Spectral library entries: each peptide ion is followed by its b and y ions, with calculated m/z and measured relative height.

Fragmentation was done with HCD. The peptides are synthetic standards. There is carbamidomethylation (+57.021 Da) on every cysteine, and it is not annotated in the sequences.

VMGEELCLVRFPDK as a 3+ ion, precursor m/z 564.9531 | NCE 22
- 231.116;130 [b2]
- 574.318;20 [y9++]
- 638.840;40 [y10++]
- 703.361;30 [y11++]
- 731.872;999 [y12++]
- 797.392;220 [y13++]

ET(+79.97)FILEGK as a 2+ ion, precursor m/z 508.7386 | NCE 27
- 147.113;70 [y1]
- 204.134;480 [y2]
- 311.064;30 [b2]
- 333.177;450 [y3]
- 353.710;20 [y6++]
- 446.261;999 [y4]
- 458.132;10 [b3]
- 559.345;450 [y5]
- 571.216;20 [b4]
- 706.413;190 [y6]
- 887.427;10 [y7]

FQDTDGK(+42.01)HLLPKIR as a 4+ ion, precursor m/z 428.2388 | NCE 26
- 175.119;70 [y1]
- 257.179;300 [y4++]
- 276.134;260 [b2]
- 288.203;110 [y2]
- 292.864;70 [y7+++]
- 313.721;100 [y5++]
- 349.566;30 [y8+++]
- 368.573;390 [y9+++]
- 370.263;50 [y6++]
- 406.915;110 [y10+++]
- 416.298;80 [y3]
- 438.793;490 [y7++]
- 440.598;270 [y11+++]
- 478.940;509 [y12+++]
- 486.215;30 [b8++]
- 492.209;30 [b4]
- 513.351;849 [y4]
- 521.626;90 [y13+++]
- 523.845;100 [y8++]
- 542.757;20 [b9++]
- 552.356;629 [y9++]
- 607.236;30 [b5]
- 609.870;999 [y10++]
- 626.435;190 [y5]
- 660.393;180 [y11++]
- 717.907;90 [y12++]
- 739.519;100 [y6]
- 876.578;50 [y7]

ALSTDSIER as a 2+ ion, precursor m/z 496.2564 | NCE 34
- 175.119;170 [y1]
- 185.128;290 [b2]
- 272.160;30 [b3]
- 304.162;50 [y2]
- 417.246;40 [y3]
- 504.278;410 [y4]
- 619.305;250 [y5]
- 720.352;210 [y6]
- 807.384;999 [y7]
- 920.468;20 [y8]

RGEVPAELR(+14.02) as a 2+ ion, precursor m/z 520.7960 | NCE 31
- 189.135;300 [y1]
- 302.219;899 [y2]
- 343.172;100 [b3]
- 442.241;90 [b4]
- 599.351;180 [y5]
- 610.331;110 [b6]
- 698.420;130 [y6]
- 739.373;999 [b7]
- 827.462;40 [y7]
- 852.457;210 [b8]
- 884.484;170 [y8]

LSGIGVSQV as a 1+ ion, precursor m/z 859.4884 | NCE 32
- 201.123;222 [b2]
- 246.145;481 [y2]
- 258.145;666 [b3]
- 333.177;999 [y3]
- 371.229;278 [b4]
- 428.250;574 [b5]
- 432.245;111 [y4]
- 489.267;296 [y5]
- 527.319;703 [b6]
- 602.351;111 [y6]
- 614.351;204 [b7]
- 659.372;166 [y7]
- 742.409;185 [b8]
- 746.404;74 [y8]

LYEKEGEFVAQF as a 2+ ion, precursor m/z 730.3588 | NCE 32
- 166.086;549 [y1]
- 277.155;330 [b2]
- 294.145;350 [y2]
- 365.182;80 [y3]
- 406.197;110 [b3]
- 498.737;170 [b8++]
- 534.292;180 [b4]
- 548.271;90 [b9++]
- 592.285;50 [y10++]
- 663.335;190 [b5]
- 849.399;360 [b7]
- 996.467;999 [b8]
- 1054.520;120 [y9]
- 1095.536;380 [b9]
- 1166.573;320 [b10]
- 1183.563;130 [y10]
- 1346.626;40 [y11]

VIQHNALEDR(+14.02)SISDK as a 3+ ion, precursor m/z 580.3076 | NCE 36
- 147.113;480 [y1]
- 213.160;290 [b2]
- 262.140;180 [y2]
- 341.218;110 [b3]
- 349.172;320 [y3]
- 360.206;140 [y6++]
- 417.719;300 [y7++]
- 482.241;130 [y8++]
- 538.783;110 [y9++]
- 549.288;120 [y5]
- 574.301;230 [y10++]
- 592.320;50 [b5]
- 631.323;629 [y11++]
- 663.357;100 [b6]
- 695.875;30 [b12++]
- 699.852;999 [y12++]
- 719.405;240 [y6]
- 763.882;210 [y13++]
- 796.905;40 [b14++]
- 820.424;110 [y14++]
- 834.432;190 [y7]
- 963.474;260 [y8]
- 1076.558;260 [y9]
- 1147.595;350 [y10]
- 1261.638;470 [y11]

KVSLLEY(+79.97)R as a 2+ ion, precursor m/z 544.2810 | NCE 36
- 175.119;80 [y1]
- 228.171;60 [b2]
- 315.203;10 [b3]
- 418.149;210 [y2]
- 428.287;10 [b4]
- 547.191;110 [y3]
- 660.275;230 [y4]
- 773.359;140 [y5]
- 860.391;999 [y6]
- 959.460;310 [y7]